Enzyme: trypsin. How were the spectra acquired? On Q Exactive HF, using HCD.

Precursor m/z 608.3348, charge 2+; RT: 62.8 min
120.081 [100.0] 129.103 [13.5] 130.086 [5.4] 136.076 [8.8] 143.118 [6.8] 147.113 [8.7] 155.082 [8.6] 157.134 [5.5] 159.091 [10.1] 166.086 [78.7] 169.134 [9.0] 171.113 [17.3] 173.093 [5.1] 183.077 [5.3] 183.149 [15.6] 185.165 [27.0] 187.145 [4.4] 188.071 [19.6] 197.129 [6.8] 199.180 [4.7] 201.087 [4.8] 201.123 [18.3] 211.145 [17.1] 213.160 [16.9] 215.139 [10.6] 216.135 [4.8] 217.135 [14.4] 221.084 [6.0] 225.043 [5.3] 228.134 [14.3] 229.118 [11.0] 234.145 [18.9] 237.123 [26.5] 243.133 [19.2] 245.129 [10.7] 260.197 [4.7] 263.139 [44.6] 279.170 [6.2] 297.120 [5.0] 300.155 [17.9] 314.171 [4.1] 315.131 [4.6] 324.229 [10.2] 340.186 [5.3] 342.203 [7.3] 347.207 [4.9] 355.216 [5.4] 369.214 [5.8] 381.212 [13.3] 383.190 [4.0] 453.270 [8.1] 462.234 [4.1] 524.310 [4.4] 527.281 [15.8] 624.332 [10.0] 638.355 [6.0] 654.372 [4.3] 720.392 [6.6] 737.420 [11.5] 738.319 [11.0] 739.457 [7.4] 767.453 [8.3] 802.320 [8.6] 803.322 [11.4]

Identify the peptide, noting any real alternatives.
IVEANPLLEAF, probability 0.99

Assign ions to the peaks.
- immonium F, 120.081
- y1, 166.086
- a2, 185.165
- y2, 237.123
- internal VEA, 300.155
- b2, 213.160
- b5, 527.281
- b7, 737.420
- internal PLL, 324.229
- b6, 624.332
- internal PLLE, 453.270
- b3, 342.203
- b7-NH3, 720.392
- internal EAN-H2O, 297.120
- internal EAN, 315.131
- internal PLLEA, 524.310
- internal LEA, 314.171

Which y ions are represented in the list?
y1 and y2.

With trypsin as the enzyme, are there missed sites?
None present.

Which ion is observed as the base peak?
The ion at m/z 120.081 is immonium F, corresponding to the immonium ion of phenylalanine.

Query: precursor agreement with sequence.
With a calculated m/z of 608.3346, the error comes to +0.3 ppm.